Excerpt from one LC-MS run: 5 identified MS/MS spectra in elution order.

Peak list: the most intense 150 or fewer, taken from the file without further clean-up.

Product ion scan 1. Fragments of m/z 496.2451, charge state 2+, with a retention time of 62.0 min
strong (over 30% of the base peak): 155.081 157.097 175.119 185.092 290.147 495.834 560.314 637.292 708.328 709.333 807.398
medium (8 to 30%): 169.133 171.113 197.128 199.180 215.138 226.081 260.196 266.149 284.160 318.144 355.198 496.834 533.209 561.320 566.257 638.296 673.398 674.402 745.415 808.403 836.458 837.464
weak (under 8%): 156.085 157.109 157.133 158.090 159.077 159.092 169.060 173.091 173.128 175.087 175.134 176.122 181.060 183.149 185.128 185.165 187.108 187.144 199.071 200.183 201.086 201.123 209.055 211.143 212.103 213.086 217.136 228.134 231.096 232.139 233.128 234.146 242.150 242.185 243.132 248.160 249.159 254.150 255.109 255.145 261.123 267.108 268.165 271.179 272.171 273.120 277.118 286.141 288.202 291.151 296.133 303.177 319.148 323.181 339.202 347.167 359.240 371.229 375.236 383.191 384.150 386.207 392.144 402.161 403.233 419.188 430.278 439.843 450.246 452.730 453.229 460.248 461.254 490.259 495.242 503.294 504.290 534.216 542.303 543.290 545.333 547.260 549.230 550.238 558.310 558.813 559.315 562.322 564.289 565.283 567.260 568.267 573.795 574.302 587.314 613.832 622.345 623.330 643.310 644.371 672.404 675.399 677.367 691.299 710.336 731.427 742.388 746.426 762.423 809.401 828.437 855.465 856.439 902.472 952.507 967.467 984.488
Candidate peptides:
* SPVAAFEDR 0.99
Matched intensity: 49% | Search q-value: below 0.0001 | Precursor neutral mass: 990.476 Da
Peak annotations: 175.119 [y1]; 290.147 [y2]; 419.188 [y3]; 566.257 [y4]; 637.292 [y5]; 708.328 [y6]; 807.398 [y7]; 452.730 [y8++]; 185.092 [b2]; 284.160 [b3]; 355.198 [b4]; 157.109 [y1-H2O]; 158.090 [y1-NH3]; 273.120 [y2-NH3]; 402.161 [y3-NH3]; 549.230 [y4-NH3]; 691.299 [y6-NH3]; 266.149 [b3-H2O]; 157.097 [a2]; 169.133 [int. PV-CO]; 171.113 [int. VA]; 197.128 [int. PV]; 242.150 [int. VAA]; 268.165 [int. PVA]; 277.118 [int. FE]; 339.202 [int. PVAA]; 392.144 [int. FED]; 176.122 [y1 iso1]; 291.151 [y2 iso1]; 453.229 [y8++ iso1]; 567.260 [y4 iso1]; 568.267 [y4 iso2]; 638.296 [y5 iso1]; 709.333 [y6 iso1]; 710.336 [y6 iso2]; 808.403 [y7 iso1]; 809.401 [y7 iso2]
Probable second peptide in the scan: EGEINFAGR, charge 2, m/z 496.74; its peaks: 232.139 [y2]; 303.177 [y3]; 450.246 [y4]; 564.289 [y5]; 677.367 [y6]

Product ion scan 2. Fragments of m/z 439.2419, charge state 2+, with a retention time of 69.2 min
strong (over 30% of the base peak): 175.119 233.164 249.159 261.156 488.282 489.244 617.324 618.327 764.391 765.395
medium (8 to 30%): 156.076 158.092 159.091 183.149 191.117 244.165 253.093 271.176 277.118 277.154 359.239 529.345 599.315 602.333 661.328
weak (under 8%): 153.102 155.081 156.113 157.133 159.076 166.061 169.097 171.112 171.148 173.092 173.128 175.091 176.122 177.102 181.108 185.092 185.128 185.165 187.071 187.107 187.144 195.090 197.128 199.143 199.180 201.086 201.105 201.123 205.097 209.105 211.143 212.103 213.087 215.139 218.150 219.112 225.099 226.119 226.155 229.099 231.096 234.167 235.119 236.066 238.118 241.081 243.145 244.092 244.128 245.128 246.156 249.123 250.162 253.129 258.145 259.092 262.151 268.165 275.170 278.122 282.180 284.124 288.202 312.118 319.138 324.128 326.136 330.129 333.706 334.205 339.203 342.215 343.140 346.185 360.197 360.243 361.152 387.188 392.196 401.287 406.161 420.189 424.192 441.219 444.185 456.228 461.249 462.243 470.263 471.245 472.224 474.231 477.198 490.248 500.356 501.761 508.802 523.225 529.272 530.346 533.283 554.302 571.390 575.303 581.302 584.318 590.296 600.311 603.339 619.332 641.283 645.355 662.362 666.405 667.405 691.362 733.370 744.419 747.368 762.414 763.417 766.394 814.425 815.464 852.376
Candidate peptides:
* IFEEALR 0.99
Matched intensity: 50% | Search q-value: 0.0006 | Precursor neutral mass: 876.469 Da
Peak annotations: 175.119 [y1]; 288.202 [y2]; 359.239 [y3]; 488.282 [y4]; 617.324 [y5]; 764.391 [y6]; 261.156 [b2]; 158.092 [y1-NH3]; 271.176 [y2-NH3]; 342.215 [y3-NH3]; 599.315 [y5-H2O]; 747.368 [y6-NH3]; 233.164 [a2]; 157.133 [int. AL-CO]; 173.092 [int. EA-CO]; 185.128 [int. AL]; 201.086 [int. EA]; 231.096 [int. EE-CO]; 241.081 [int. EE-H2O]; 249.123 [int. FE-CO]; 259.092 [int. EE]; 277.118 [int. FE]; 312.118 [int. EEA-H2O]; 330.129 [int. EEA]; 406.161 [int. FEE]; 477.198 [int. FEEA]; 176.122 [y1 iso1]; 234.167 [a2 iso1]; 278.122 [int. FE iso1]; 360.243 [y3 iso1]; 618.327 [y5 iso1]; 619.332 [y5 iso2]; 765.395 [y6 iso1]; 766.394 [y6 iso2]
Probable second peptide in the scan: AFAEWGAK, charge 2, m/z 440.22; its peaks: 218.150 [y2]; 219.112 [b2]; 275.170 [y3]; 461.249 [y4]; 590.296 [y5]; 661.328 [y6]

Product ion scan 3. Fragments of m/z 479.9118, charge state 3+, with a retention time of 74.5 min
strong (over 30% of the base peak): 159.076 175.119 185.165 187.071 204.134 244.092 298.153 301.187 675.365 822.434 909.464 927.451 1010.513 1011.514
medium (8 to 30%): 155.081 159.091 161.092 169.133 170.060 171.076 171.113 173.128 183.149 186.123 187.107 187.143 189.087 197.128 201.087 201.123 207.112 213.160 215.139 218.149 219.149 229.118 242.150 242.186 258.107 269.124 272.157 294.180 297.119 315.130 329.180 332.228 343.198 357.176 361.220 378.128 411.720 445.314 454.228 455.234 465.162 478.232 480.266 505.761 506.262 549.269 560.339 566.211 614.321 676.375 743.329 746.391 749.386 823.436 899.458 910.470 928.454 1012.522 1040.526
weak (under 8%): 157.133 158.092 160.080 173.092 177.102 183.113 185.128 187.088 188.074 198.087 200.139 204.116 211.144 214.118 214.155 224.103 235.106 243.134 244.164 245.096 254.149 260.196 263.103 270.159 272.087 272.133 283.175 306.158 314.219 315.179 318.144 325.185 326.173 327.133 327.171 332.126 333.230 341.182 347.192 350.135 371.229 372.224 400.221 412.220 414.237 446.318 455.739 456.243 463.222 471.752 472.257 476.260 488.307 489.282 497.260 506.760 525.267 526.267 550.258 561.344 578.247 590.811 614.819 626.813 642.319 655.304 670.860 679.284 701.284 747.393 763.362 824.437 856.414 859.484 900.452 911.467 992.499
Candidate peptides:
* ADAGITSFDDLKGK 0.99
Matched intensity: 49% | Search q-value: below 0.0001 | Precursor neutral mass: 1436.714 Da
Peak annotations: 204.134 [y2]; 332.228 [y3]; 445.314 [y4]; 560.339 [y5]; 675.365 [y6]; 822.434 [y7]; 411.720 [y7++]; 909.464 [y8]; 455.234 [y8++]; 1010.513 [y9]; 505.761 [y9++]; 590.811 [y11++]; 187.071 [b2]; 258.107 [b3]; 315.130 [b4]; 763.362 [b8]; 186.123 [y2-H2O]; 187.107 [y2-NH3]; 314.219 [y3-H2O]; 272.157 [y5-NH3++]; 329.180 [y6-H2O++]; 992.499 [y9-H2O]; 297.119 [b4-H2O]; 159.076 [a2]; 242.150 [int. AGI]; 244.092 [int. DAG]; 332.126 [int. SFD-H2O]; 343.198 [int. AGIT]; 350.135 [int. SFD]; 357.176 [int. DAGI]; 378.128 [int. FDD]; 414.237 [int. DLKG]; 465.162 [int. SFDD]; 160.080 [a2 iso1]; 245.096 [int. DAG iso1]; 333.230 [y3 iso1]; 412.220 [y7++ iso1]; 446.318 [y4 iso1]; 455.739 [y8++ iso1]; 456.243 [y8++ iso2]; 506.262 [y9++ iso1]; 506.760 [y9++ iso2]; 561.344 [y5 iso1]; 676.375 [y6 iso1]; 823.436 [y7 iso1]; 824.437 [y7 iso2]; 910.470 [y8 iso1]; 911.467 [y8 iso2]; 1011.514 [y9 iso1]; 1012.522 [y9 iso2]

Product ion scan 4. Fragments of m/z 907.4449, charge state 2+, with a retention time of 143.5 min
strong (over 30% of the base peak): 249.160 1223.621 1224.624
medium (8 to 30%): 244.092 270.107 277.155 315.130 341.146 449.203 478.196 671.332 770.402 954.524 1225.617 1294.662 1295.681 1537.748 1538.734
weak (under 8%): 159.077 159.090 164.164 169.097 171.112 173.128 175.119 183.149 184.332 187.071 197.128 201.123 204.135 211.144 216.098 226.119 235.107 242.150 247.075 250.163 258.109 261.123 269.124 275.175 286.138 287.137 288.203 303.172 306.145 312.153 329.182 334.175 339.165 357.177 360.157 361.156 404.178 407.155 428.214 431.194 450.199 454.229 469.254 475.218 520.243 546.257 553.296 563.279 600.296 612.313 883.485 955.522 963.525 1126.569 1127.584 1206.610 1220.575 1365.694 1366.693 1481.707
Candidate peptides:
* YIGDAAPGDALVAMFFR 0.90
Matched intensity: 76% | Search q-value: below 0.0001 | Precursor neutral mass: 1812.875 Da
Peak annotations: 175.119 [y1]; 469.254 [y3]; 600.296 [y4]; 671.332 [y5]; 770.402 [y6]; 883.485 [y7]; 954.524 [y8]; 1126.569 [y10]; 1223.621 [y11]; 612.313 [y11++]; 1294.662 [y12]; 1365.694 [y13]; 1537.748 [y15]; 277.155 [b2]; 334.175 [b3]; 449.203 [b4]; 520.243 [b5]; 431.194 [b4-H2O]; 249.160 [a2]; 159.077 [int. DA-CO]; 169.097 [int. AP]; 171.112 [int. IG]; 187.071 [int. DA]; 226.119 [int. APG]; 244.092 [int. GDA]; 258.109 [int. DAA]; 270.107 [int. PGD]; 286.138 [int. IGD]; 315.130 [int. GDAA]; 341.146 [int. APGD]; 357.177 [int. IGDA]; 454.229 [int. PGDAL]; 553.296 [int. PGDALV]; 250.163 [a2 iso1]; 955.522 [y8 iso1]; 1224.624 [y11 iso1]; 1225.617 [y11 iso2]; 1366.693 [y13 iso1]

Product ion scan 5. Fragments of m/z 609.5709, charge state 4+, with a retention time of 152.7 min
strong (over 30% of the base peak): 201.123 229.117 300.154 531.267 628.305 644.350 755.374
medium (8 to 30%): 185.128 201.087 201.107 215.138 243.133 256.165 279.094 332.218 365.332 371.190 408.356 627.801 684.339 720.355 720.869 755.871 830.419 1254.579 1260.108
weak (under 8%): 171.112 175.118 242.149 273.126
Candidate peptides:
* DLAAVLETLAALAESHADLPMAGR 0.90
Matched intensity: 77% | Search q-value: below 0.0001 | Precursor neutral mass: 2434.254 Da
Peak annotations: 175.118 [y1]; 531.267 [y5]; 644.350 [y6]; 830.419 [y8]; 1254.579 [y12]; 627.801 [y12++]; 684.339 [y13++]; 755.374 [y15++]; 229.117 [b2]; 300.154 [b3]; 371.190 [b4]; 201.123 [a2]; 171.112 [int. AV]; 185.128 [int. LA]; 201.087 [int. AE]; 215.138 [int. TL]; 242.149 [int. AAV]; 243.133 [int. LE]; 256.165 [int. LAA]; 755.871 [y15++ iso1]

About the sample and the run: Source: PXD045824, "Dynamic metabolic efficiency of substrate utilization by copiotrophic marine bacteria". The study's record names Alteromonas macleodii and Ruegeria pomeroyi DSS-3. Sample details: strain: DSS-3; material: cells; medium: acetate. The proteins had been digested by trypsin. Instrument of acquisition: Orbitrap Fusion.